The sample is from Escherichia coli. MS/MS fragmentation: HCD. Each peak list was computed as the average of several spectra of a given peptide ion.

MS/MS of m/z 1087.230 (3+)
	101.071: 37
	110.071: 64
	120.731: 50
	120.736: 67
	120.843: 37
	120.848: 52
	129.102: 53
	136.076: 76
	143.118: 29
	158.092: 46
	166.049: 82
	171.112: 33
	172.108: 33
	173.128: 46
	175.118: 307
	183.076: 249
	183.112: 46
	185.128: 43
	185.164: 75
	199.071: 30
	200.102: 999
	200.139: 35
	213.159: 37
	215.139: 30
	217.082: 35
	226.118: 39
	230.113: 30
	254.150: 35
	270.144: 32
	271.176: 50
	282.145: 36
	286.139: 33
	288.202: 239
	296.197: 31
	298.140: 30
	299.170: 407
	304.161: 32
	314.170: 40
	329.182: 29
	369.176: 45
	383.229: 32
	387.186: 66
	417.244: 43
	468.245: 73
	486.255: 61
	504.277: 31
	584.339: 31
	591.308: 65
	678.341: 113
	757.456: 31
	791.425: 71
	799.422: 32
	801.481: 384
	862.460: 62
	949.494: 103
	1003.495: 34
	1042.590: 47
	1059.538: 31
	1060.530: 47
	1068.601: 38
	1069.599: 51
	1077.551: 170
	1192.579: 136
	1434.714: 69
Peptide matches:
1. AQVINTNSLSLITQNN[Deamidated]INKN[Deamidated]QSALSSSIER, probability 50%
2. AQVINTNSLSLITQN[Deamidated]NINKN[Deamidated]QSALSSSIER, probability 30%
3. AQVINTN[Deamidated]SLSLITQNNINKN[Deamidated]QSALSSSIER, probability 5%
4. AQVIN[Deamidated]TNSLSLITQNNINKN[Deamidated]QSALSSSIER, probability 5%
The peaks do not settle the modification site.
Protein: Flagellin (fliC, P04949); Residues: 2-31
Fragment matches for the leading candidate:
	101.071: 37 [immonium Q]
	110.071: 64 [n/a]
	120.731: 50 [n/a]
	120.736: 67 [n/a]
	120.843: 37 [n/a]
	120.848: 52 [n/a]
	129.102: 53 [n/a]
	136.076: 76 [n/a]
	143.118: 29 [n/a]
	158.092: 46 [y1-NH3]
	166.049: 82 [n/a]
	171.112: 33 [n/a]
	172.108: 33 [a2]
	173.128: 46 [n/a]
	175.118: 307 [y1]
	183.076: 249 [b2-NH3]
	183.112: 46 [n/a]
	185.128: 43 [int(AL)]
	185.164: 75 [int(VI-CO)]
	199.071: 30 [n/a]
	200.102: 999 [b2]
	200.139: 35 [n/a]
	213.159: 37 [int(VI)]
	215.139: 30 [int(IT)]
	217.082: 35 [n/a]
	226.118: 39 [n/a]
	230.113: 30 [int(TQ)]
	254.150: 35 [n/a]
	270.144: 32 [n/a]
	271.176: 50 [a3]
	282.145: 36 [b3-NH3]
	286.139: 33 [n/a]
	288.202: 239 [n/a]
	296.197: 31 [n/a]
	298.140: 30 [n/a]
	299.170: 407 [b3]
	304.161: 32 [y2]
	314.170: 40 [n/a]
	329.182: 29 [int(INT)]
	369.176: 45 [n/a]
	383.229: 32 [n/a]
	387.186: 66 [n/a]
	417.244: 43 [y3]
	468.245: 73 [n/a]
	486.255: 61 [n/a]
	504.277: 31 [y4]
	584.339: 31 [n/a]
	591.308: 65 [y5]
	678.341: 113 [y6]
	757.456: 31 [n/a]
	791.425: 71 [y7]
	799.422: 32 [n/a]
	801.481: 384 [n/a]
	862.460: 62 [y8]
	949.494: 103 [y9]
	1003.495: 34 [y18++]
	1042.590: 47 [n/a]
	1059.538: 31 [y10-H2O]
	1060.530: 47 [y10-NH3]
	1068.601: 38 [n/a]
	1069.599: 51 [n/a]
	1077.551: 170 [y10]
	1192.579: 136 [y11]
	1434.714: 69 [y13]